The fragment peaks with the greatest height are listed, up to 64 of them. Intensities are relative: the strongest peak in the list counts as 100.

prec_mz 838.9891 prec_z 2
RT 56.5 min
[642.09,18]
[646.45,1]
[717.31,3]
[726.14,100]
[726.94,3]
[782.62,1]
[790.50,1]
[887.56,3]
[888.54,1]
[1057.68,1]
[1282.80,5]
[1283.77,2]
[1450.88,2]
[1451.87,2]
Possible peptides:
  IIPAPQGLGLAAAETVR: high
Calculated mass: 1675.9621 Da; Error: +0.9 ppm; Explained intensity: 95%; Precursor neutral mass: 1675.964 Da; Order not shown by the fragments: P3-A4, P5-Q6, G7-L8, G9-A11, A12-R17
Peak labels:
642.09 → y13(2+)
646.45 → y6
726.14 → y15(2+)
790.50 → b8
887.56 → y9
888.54 → y9 13C
1057.68 → y11
1282.80 → y13
1283.77 → y13 13C
1450.88 → y15
1451.87 → y15 13C

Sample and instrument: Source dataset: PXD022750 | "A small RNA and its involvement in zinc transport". Taxonomy: Haloferax volcanii. The study characterises the small RNA s479 of the halophilic archaeon Haloferax volcanii by comparing a s479 deletion strain with the wild type. Triplicate cultures of each strain were split into cytosolic and membrane fractions, and each fraction was analysed by label-free GeLC-MS/MS to find proteins under s479 control. Recorded for this sample: strain: H66; genotype: wild type; material: cells; extract: cytosolic fraction; medium: Hv-Ca medium with uracil; time: exponential phase (OD650 0.6-0.74). The digest was prepared with trypsin. Instrument and fragmentation method: LTQ Orbitrap Velos, CID. Fragment masses are of low resolution, good to about 0.5 m/z.